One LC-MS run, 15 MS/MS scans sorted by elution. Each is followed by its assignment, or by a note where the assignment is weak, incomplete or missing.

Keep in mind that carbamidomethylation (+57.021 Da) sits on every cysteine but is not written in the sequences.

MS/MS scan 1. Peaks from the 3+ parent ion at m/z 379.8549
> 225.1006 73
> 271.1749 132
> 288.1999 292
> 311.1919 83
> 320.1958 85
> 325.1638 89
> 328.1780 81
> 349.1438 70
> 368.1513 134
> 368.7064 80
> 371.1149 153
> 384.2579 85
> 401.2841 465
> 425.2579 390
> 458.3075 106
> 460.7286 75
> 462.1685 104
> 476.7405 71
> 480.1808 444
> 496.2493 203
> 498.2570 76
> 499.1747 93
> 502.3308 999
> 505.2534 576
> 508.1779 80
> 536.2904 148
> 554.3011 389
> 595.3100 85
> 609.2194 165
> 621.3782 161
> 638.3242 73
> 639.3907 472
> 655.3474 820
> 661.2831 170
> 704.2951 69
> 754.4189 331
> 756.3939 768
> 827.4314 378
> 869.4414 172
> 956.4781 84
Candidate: no peptide assigned

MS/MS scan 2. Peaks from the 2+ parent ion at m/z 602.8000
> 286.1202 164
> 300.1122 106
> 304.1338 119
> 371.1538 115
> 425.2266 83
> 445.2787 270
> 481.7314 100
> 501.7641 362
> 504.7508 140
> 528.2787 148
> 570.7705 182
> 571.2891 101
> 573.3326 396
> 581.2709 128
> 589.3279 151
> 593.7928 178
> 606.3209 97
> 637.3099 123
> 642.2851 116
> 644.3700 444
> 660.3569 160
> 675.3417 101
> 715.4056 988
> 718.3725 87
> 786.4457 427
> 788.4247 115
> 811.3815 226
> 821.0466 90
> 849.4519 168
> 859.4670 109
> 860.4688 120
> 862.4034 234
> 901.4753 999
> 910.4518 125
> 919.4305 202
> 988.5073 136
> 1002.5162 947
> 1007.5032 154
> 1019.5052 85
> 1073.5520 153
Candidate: MATN[Deamidated]AAAQNAIK
Confidence in the match: very high, 99%
Calculated mass: 1203.5918 Da | Matched intensity: 61% | Protein: Talin-1 (TLN1, Q9Y490) | Position in protein: 899-910
Peak labels: 901.4753 is y9, 715.4056 is y7, 1002.5162 is y10, 644.3700 is y6, 786.4457 is y8, 573.3326 is y5, 501.7641 is y10 2+, 445.2787 is y4, 593.7928 is parent-H2O 2+, 286.1202 is b3-H2O, 1073.5520 is y11, 528.2787 is y11-H2O 2+, 304.1338 is b3

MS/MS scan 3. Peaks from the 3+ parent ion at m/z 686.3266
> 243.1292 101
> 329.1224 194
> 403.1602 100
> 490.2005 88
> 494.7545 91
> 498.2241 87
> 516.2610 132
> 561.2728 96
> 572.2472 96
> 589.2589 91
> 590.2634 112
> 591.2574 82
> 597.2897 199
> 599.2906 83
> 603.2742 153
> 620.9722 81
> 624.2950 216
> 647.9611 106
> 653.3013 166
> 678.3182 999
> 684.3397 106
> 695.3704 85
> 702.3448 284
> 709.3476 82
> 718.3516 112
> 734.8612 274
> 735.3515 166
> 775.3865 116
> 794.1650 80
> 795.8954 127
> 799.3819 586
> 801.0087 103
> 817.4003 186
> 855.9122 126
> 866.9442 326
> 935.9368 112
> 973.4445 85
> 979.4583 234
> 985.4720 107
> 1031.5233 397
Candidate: SDIWSLGCLLYEMAALQS
Confidence in the match: low, 60%
Runners-up: another sequence or form - low, 40%
Peak labels: 702.3448 is b6, 603.2742 is y6-NH3, 684.3397 is b6-H2O, 589.2589 is b5

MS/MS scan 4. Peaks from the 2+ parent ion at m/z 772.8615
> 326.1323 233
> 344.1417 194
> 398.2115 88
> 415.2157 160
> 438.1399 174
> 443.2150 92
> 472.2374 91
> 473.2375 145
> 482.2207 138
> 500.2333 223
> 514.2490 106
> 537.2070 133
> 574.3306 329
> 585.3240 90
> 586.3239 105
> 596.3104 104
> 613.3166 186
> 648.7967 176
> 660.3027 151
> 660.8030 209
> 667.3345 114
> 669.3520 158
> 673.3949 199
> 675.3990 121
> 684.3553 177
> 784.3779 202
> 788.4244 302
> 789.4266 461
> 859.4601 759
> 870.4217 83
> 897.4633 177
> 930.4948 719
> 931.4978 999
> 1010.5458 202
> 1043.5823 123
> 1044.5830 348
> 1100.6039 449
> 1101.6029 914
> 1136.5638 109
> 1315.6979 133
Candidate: FTCPVCLEVYEK
Confidence in the match: moderate, 70%
Runners-up: another sequence or form - very low, 30%
Peak labels: 648.7967 is y10 2+, 667.3345 is y5, 1136.5638 is y9

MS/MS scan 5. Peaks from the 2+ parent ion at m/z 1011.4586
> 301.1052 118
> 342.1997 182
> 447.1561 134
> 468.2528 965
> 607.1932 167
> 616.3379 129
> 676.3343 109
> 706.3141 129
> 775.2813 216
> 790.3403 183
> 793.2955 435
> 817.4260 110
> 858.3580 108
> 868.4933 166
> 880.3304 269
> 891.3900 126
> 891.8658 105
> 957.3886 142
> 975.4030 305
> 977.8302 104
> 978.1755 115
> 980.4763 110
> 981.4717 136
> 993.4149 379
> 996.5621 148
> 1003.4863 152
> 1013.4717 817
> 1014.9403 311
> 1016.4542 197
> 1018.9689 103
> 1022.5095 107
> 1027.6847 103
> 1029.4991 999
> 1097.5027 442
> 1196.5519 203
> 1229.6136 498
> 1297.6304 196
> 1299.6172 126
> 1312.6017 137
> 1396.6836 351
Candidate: GTCQCSVSLPDTTFPVD[Dehydrated]R
Confidence in the match: very low, 35%
Runners-up: another sequence or form - moderate, 65%
Peak labels: 1029.4991 is y9, 468.2528 is y4, 1229.6136 is y11, 793.2955 is b7, 993.4149 is b9, 975.4030 is b9-H2O, 880.3304 is b8, 775.2813 is b7-H2O, 607.1932 is b5, 817.4260 is y7

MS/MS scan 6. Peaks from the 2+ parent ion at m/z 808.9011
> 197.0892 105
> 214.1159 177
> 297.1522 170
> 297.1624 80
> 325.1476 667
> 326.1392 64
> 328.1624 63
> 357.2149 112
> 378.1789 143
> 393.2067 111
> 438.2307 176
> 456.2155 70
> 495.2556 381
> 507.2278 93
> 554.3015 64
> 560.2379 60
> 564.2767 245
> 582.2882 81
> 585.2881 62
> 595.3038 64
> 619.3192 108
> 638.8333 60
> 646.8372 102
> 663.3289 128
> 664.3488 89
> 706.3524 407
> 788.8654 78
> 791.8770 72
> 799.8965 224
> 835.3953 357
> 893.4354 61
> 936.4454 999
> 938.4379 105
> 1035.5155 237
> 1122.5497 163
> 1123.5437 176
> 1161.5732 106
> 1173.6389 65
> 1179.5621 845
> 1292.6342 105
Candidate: VNQ[Ammonia-loss]IGSVTESIQACK
Confidence in the match: very low, 35%
Runners-up: VNQ[Ammonia-loss]IGSVTESLQACK - very low, 35%; VN[Ammonia-loss]QIGSVTESIQACK - very low, 5%; another sequence or form - very low, 25%
Peak labels under the best match: 936.4454 is y8, 1179.5621 is y11, 325.1476 is b3, 706.3524 is y6, 495.2556 is b5, 835.3953 is y7, 564.2767 is b6-H2O, 1035.5155 is y9, 799.8965 is parent-H2O 2+, 214.1159 is b2, 1123.5437 is y10 13C, 438.2307 is b4, 297.1522 is a3, 1122.5497 is y10, 378.1789 is y3, 357.2149 is int IGSV, 619.3192 is y5, 1161.5732 is y11-H2O, 1292.6342 is y12, 197.0892 is b2-NH3, 646.8372 is y12 2+, 582.2882 is b6, 893.4354 is b9-H2O

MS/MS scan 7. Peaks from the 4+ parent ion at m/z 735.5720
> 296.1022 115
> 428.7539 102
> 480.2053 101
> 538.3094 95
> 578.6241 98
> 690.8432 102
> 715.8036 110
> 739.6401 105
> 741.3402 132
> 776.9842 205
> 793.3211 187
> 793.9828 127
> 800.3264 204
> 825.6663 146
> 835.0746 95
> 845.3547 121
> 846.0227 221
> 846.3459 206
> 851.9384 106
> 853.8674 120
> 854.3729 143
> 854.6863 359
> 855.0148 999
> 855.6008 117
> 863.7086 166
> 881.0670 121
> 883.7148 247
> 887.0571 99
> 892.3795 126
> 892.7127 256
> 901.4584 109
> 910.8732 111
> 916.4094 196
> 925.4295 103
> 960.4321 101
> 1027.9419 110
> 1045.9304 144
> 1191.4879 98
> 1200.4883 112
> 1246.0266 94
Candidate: no reliable match

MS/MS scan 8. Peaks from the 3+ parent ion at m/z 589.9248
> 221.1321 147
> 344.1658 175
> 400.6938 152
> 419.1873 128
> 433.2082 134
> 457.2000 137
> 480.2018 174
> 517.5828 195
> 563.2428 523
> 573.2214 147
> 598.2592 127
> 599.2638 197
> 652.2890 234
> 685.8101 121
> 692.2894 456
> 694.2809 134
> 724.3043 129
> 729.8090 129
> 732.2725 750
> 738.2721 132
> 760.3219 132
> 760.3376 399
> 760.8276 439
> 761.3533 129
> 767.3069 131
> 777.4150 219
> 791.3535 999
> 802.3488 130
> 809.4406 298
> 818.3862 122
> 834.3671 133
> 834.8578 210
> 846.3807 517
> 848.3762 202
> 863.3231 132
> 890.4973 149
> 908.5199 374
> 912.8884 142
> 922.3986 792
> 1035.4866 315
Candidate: TFTDHMLMVEWN[Deamidated]DK
Confidence in the match: high, 95%
Calculated mass: 1766.7644 Da | Matched intensity: 45% | Protein: Branched-chain-amino-acid aminotransferase, mitochondrial (BCAT2, O15382) | Position in protein: 60-73
Peak labels: 791.3535 is y6, 922.3986 is y7, 563.2428 is y4, 846.3807 is b7, 692.2894 is y5, 760.3376 is y12 2+, 1035.4866 is y8, 652.2890 is y10 2+, 480.2018 is b8-H2O 2+, 221.1321 is a2, 818.3862 is a7

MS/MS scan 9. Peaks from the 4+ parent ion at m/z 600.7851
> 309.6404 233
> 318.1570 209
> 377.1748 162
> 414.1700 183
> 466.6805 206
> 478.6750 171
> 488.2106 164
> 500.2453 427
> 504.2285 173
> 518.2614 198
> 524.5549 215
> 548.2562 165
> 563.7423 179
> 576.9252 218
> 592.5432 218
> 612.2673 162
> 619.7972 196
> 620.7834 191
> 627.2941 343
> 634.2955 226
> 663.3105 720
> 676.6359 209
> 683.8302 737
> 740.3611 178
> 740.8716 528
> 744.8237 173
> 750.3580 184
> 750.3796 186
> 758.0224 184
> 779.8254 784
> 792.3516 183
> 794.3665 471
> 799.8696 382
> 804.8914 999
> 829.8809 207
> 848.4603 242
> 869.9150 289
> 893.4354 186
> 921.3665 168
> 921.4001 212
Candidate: ERDVYEELLTQAEIQGNINK + a calcium ion in place of two protons (+37.947 Da) (site open)
Confidence in the match: low, 40%
Runners-up: another sequence or form - low, 60%
Peak labels: 804.8914 is y14 2+, 683.8302 is y12 2+, 663.3105 is b5, 500.2453 is b4, 627.2941 is y11 2+, 921.4001 is b7, 792.3516 is b6, 504.2285 is y9-NH3 2+

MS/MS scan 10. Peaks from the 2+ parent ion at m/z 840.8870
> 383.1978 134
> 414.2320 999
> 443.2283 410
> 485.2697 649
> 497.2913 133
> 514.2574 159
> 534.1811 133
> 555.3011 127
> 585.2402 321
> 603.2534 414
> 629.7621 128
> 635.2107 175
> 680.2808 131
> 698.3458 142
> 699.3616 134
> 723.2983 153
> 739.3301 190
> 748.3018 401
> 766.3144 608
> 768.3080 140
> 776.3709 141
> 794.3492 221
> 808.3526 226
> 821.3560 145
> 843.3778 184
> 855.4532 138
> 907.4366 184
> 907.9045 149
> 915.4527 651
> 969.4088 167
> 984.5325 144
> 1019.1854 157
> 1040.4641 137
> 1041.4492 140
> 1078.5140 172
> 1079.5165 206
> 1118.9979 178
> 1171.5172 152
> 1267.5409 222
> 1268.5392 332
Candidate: GGCASGLYPDAFAPVAQ
Confidence in the match: high, 90%
Calculated mass: 1679.7614 Da | Matched intensity: 51% | Protein: Neutrophil elastase (ELANE, P08246) | Position in protein: 221-237
Peak labels: 414.2320 is y4, 915.4527 is y9, 485.2697 is y5, 766.3144 is b8, 603.2534 is b7, 748.3018 is b8-H2O, 1268.5392 is b13 13C, 585.2402 is b7-H2O, 1267.5409 is b13, 1079.5165 is y10 13C, 1078.5140 is y10

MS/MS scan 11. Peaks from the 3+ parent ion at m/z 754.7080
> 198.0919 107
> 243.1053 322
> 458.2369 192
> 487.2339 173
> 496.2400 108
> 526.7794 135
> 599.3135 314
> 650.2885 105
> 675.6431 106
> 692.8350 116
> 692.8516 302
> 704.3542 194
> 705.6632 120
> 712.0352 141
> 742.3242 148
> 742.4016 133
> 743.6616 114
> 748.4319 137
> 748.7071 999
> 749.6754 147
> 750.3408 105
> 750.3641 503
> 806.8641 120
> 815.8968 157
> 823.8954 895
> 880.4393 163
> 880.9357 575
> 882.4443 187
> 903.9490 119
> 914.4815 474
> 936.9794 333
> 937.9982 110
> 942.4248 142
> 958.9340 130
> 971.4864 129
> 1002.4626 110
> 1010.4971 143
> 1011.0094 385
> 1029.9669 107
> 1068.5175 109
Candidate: QNFLLFDMTTHPLTNN[Deamidated]NIK
Confidence in the match: very low, 35%
Runners-up: QNFLLFDMTTHPLTN[Deamidated]NNIK - very low, 35%; QNFLLFDMTTHPLTNNN[Deamidated]IK - very low, 20%
Localization is not certain.
Protein: Golgi phosphoprotein 3 (GOLPH3, Q9H4A6) | Position in protein: 192-210
Peak labels under the best match: 748.7071 is parent-H2O 3+, 823.8954 is y14 2+, 750.3641 is y13 2+, 914.4815 is y8, 936.9794 is y16 2+, 243.1053 is b2, 599.3135 is b5-NH3, 692.8516 is y12 2+, 704.3542 is y6, 880.4393 is y15 2+, 1010.4971 is y17 2+

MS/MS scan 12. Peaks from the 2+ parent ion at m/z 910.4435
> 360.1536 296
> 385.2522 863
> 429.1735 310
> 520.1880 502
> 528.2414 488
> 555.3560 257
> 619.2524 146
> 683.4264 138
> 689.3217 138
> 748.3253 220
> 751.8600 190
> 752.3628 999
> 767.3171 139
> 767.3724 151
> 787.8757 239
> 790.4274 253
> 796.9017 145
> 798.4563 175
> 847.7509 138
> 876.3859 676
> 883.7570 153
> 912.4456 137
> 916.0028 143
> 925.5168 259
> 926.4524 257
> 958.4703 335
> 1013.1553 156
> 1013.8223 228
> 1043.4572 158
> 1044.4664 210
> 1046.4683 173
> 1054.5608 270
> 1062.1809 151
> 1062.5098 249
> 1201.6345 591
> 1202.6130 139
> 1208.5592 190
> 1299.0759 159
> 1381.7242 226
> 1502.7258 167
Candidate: [Delta:H(2)C(2)]-DAFCVFEQNQGLPLR
Confidence in the match: high, 85%
Runners-up: another sequence or form - very low, 15%
Calculated mass: 1818.8723 Da | Matched intensity: 33% | Protein: Amine oxidase [copper-containing] 3 (AOC3, Q16853) | Position in protein: 427-441
Peak labels: 385.2522 is y3, 1201.6345 is y10, 520.1880 is b4, 360.1536 is b3, 1054.5608 is y9, 925.5168 is y8, 555.3560 is y5, 748.3253 is b6-H2O, 619.2524 is b5, 683.4264 is y6

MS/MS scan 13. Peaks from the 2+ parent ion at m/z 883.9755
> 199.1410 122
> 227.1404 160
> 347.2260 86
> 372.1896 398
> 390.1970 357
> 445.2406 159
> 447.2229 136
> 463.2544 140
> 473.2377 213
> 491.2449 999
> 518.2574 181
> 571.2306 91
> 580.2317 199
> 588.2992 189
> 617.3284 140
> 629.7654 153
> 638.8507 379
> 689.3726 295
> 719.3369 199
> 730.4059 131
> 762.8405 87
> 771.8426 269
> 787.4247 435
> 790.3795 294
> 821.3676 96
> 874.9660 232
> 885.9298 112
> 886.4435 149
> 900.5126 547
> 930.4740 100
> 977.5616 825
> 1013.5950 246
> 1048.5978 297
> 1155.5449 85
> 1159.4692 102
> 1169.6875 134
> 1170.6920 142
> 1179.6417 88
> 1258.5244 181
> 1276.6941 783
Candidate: [Delta:H(2)C(2)]-VTYTPMAPGSYLISIK
Confidence in the match: low, 40%
Runners-up: another sequence or form - low, 60%
Peak labels: 491.2449 is b4, 977.5616 is y9, 1276.6941 is y12, 372.1896 is b3-H2O, 638.8507 is y12 2+, 390.1970 is b3, 1048.5978 is y10, 689.3726 is y13 2+, 790.3795 is b7, 874.9660 is parent-H2O 2+, 473.2377 is b4-H2O, 719.3369 is b6, 588.2992 is b5, 518.2574 is int PGSYL, 227.1404 is b2, 463.2544 is a4, 199.1410 is a2, 1179.6417 is y11, 347.2260 is y3

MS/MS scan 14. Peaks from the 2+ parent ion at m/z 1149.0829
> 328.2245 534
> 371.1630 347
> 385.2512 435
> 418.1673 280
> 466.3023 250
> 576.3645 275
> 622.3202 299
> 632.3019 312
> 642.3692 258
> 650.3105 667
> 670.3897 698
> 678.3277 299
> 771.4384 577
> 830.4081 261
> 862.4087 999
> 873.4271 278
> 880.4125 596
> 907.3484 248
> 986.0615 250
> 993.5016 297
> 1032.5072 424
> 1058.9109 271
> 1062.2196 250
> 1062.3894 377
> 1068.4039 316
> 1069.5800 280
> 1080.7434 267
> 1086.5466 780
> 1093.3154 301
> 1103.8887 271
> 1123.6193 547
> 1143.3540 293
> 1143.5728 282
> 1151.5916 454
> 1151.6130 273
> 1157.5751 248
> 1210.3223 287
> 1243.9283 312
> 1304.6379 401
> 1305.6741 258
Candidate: GAGSYTIMVLFADQ[Deamidated]ATPTSPIR
Confidence in the match: high, 85%
Runners-up: another sequence or form - very low, 15%
Calculated mass: 2296.1409 Da | Matched intensity: 44% | Protein: Filamin-A (FLNA, P21333) | Position in protein: 842-863
Peak labels: 862.4087 is b9-H2O, 1086.5466 is y10, 670.3897 is y6, 650.3105 is b7, 880.4125 is b9, 771.4384 is y7, 385.2512 is y3, 1304.6379 is y12, 632.3019 is b7-H2O, 622.3202 is a7, 993.5016 is b10, 418.1673 is b5-H2O, 1157.5751 is y11

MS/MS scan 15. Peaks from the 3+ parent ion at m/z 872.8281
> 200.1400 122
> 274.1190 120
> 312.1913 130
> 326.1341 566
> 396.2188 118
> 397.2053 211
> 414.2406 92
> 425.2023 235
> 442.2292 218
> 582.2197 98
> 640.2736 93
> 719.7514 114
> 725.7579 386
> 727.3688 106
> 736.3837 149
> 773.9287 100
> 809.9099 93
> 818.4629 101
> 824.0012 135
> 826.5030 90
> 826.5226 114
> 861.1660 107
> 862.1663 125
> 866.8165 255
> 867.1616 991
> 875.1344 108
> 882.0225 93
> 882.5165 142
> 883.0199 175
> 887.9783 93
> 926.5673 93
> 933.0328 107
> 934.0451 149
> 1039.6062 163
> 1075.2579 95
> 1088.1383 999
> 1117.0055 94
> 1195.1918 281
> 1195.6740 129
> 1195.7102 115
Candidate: QVDVPTLTGAFGILAAHVPTLQVLR
Confidence in the match: low, 60%
Runners-up: another sequence or form - low, 40%
Peak labels: 1088.1383 is y21 2+, 867.1616 is parent-NH3 3+, 326.1341 is b3-NH3, 1195.1918 is y23 2+, 866.8165 is parent-H2O 3+, 425.2023 is b4-NH3, 442.2292 is b4, 883.0199 is y17 2+ 13C2, 1039.6062 is y20 2+, 736.3837 is b7-NH3, 882.5165 is y17 2+ 13C, 312.1913 is int PTL, 200.1400 is a2, 826.5226 is y7, 882.0225 is y17 2+

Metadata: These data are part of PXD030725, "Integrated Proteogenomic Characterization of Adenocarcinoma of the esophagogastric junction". Derived from Homo sapiens. Proteomic and phosphoproteomic profiling of esophagogastric junction adenocarcinoma tumors and paired normal adjacent tissues from patients. The design supports tumor versus normal adjacent tissue comparisons and comparison of proteomic subtypes among tumors. Recorded for this sample: material: esophagogastric junction tissue. The digestion used trypsin. Analysis was carried out on autoflex.